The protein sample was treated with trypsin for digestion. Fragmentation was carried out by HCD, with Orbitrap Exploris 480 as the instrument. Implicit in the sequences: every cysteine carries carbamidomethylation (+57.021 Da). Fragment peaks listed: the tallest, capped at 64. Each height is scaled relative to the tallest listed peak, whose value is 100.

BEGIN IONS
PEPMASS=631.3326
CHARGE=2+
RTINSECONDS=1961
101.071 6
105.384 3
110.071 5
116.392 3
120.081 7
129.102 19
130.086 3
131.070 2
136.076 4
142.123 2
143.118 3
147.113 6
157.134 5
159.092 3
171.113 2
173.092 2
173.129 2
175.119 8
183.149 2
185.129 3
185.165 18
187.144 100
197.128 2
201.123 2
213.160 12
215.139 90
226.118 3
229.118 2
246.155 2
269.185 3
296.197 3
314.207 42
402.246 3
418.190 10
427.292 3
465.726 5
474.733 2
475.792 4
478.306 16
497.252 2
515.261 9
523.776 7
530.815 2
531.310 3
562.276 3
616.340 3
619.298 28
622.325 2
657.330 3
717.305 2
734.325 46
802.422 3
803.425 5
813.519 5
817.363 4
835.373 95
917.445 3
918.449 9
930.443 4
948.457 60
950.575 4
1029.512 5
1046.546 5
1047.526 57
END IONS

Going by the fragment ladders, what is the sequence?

The precursor m/z of 631.3326 at charge 2+ translates to a neutral mass of 1260.651 Da.

In the y series, reading runs from the C-terminus and begins at water plus a proton (19.018):
y1 175.119: +156.101 = R
y? 402.246: +227.127 = perhaps A + R, or L/I + N, or Q + V (order unknown)
y? 562.276: +160.030 = C(+57.02)
y? 619.298: +57.022 = G
y? 734.325: +115.027 = perhaps D
y? 835.373: +101.048 = T
y? 948.457: +113.084 = L/I
y? 1047.526: +99.069 = V
Delta mass, final y ion to intact peptide (MH+): 214.13 = perhaps L/I + T (order unknown)

Series: b; read from: N-terminus; start: a proton (1.007):
b2 215.139: +214.132 = perhaps L/I + T (order unknown)
b3 314.207: +99.068 = V
b4 427.292: +113.085 = L/I
b? 917.445: +490.153 = an unresolved gap
Subtracting water and the last b ion from MH+: 326.20 = an unresolved gap

b 917.445 plus y 402.246 differs from the neutral mass plus two protons by 57.03 = G
b 917.445 plus y 175.119 differs from the neutral mass plus two protons by 170.10 = perhaps A + V, or G + L/I (order unknown)

From these steps alone: [214.132 Da]VLT[115.027 Da]GCG[170.10 Da]R. L stands for leucine or isoleucine, which have the same mass.

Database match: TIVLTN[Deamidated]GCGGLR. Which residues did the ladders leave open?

The gap of 214.132 is TI, calculated 214.132.
The gap of 115.027 is N[Deamidated], calculated 115.027.
The gap of 170.10 is GL, calculated 170.106.
The peptide's calculated mass is 1260.650 Da.

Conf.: 0.99
Peaks accounted for: 175.119 y_1, 402.246 y_4, 562.276 y_5, 619.298 y_6, 734.325 y_7, 835.373 y_8, 418.190 y_8^2, 948.457 y_9, 474.733 y_9^2, 1047.526 y_10, 215.139 b_2, 314.207 b_3, 427.292 b_4, 917.445 b_9, 717.305 y_7-NH3, 817.363 y_8-H2O, 930.443 y_9-H2O, 465.726 y_9-H2O^2, 1029.512 y_10-H2O, 515.261 y_10-H2O^2, 197.128 b_2-H2O, 296.197 b_3-H2O, 187.144 a_2, 622.325 precursor-H2O^2, 143.118 int GL-CO, 171.113 int GL, 185.165 int IV-CO, 213.160 int IV